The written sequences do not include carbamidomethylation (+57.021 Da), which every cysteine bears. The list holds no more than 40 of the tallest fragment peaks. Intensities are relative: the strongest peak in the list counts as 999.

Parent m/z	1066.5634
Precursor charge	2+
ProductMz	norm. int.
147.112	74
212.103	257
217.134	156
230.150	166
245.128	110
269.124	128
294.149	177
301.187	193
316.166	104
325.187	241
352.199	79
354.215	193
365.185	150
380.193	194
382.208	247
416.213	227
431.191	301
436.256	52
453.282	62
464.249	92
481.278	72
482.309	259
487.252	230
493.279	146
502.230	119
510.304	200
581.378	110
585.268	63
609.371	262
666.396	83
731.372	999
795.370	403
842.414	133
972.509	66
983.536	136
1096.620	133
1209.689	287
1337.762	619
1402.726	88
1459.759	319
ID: KGPNIVGPYGILQPFADAM(ox)K
Certainty: very strong
Mass error: -0.6 ppm; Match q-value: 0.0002; Observed mass: 2131.112 Da; Order not shown by the fragments: K1-I5, P8-G10, P14-D17
Assignments: 147.112 (y1) | 294.149 (y2) | 365.185 (y3) | 795.370 (y7) | 510.304 (b5) | 609.371 (b6) | 666.396 (b7) | 983.536 (b10) | 1096.620 (b11) | 1209.689 (b12) | 1337.762 (b13) | 230.150 (y2-CH4SO) | 301.187 (y3-CH4SO) | 416.213 (y4-CH4SO) | 487.252 (y5-CH4SO) | 731.372 (y7-CH4SO) | 1459.759 (y14-CH4SO) | 380.193 (b4-NH3) | 493.279 (b5-NH3) | 482.309 (a5) | 581.378 (a6) | 269.124 (GPN internal) | 316.166 (PFA internal) | 325.187 (PNI internal) | 382.208 (GPNI internal) | 431.191 (PFAD internal) | 481.278 (PNIVG internal) | 502.230 (PFADA internal)

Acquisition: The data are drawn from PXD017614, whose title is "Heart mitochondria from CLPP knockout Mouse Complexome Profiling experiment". The sample analysed here came from Mus musculus. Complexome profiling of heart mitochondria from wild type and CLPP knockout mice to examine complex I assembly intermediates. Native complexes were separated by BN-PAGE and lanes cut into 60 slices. Experimental condition: material: heart mitochondria; extract: digitonin, BN-PAGE gel slices. Peptides were produced with trypsin as the protease. Tandem mass spectra were obtained on Q Exactive. Where isotope peaks gave a fragment's charge, it was converted to its singly charged m/z.